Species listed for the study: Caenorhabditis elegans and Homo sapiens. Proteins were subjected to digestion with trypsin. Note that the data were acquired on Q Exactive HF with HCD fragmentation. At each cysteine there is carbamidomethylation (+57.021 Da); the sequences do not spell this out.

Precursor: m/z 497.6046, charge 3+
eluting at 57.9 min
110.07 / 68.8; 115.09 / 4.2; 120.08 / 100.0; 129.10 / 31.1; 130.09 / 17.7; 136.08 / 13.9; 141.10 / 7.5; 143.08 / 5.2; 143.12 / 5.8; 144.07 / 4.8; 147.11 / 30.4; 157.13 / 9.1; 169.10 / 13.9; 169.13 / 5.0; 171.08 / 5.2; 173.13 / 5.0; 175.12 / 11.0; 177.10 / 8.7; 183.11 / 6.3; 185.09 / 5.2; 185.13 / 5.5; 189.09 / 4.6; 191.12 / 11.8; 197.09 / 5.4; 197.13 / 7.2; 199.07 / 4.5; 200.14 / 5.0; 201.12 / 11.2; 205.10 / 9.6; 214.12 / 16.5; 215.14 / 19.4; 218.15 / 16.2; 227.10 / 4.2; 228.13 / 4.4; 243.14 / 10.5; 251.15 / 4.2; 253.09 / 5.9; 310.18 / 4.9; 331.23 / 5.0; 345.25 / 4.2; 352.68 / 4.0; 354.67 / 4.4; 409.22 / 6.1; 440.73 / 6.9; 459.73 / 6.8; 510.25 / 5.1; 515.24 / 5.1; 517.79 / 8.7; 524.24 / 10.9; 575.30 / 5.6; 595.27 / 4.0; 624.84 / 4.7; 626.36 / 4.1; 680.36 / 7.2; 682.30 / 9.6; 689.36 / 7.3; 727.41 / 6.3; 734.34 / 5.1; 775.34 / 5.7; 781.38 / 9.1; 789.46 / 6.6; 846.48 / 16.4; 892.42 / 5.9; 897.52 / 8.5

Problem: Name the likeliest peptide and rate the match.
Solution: IEVDHGLTSAHIAK
ID confidence: 0.99

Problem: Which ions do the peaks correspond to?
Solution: immonium H at 110.07, y1-H2O at 129.10, y1-NH3 at 130.09, y1 at 147.11, y2-H2O at 200.14, y2-NH3 at 201.12, a2 at 215.14, y2 at 218.15, b2 at 243.14, y3 at 331.23, HGLT internal at 409.22, y10 2+ at 517.79, y11 2+ at 575.30, y12 2+ at 624.84, y6 at 626.36, y13-H2O 2+ at 680.36, y13 2+ at 689.36, y7 at 727.41, y9 at 897.52

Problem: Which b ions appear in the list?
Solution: b2.

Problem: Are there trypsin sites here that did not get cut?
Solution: No missed sites.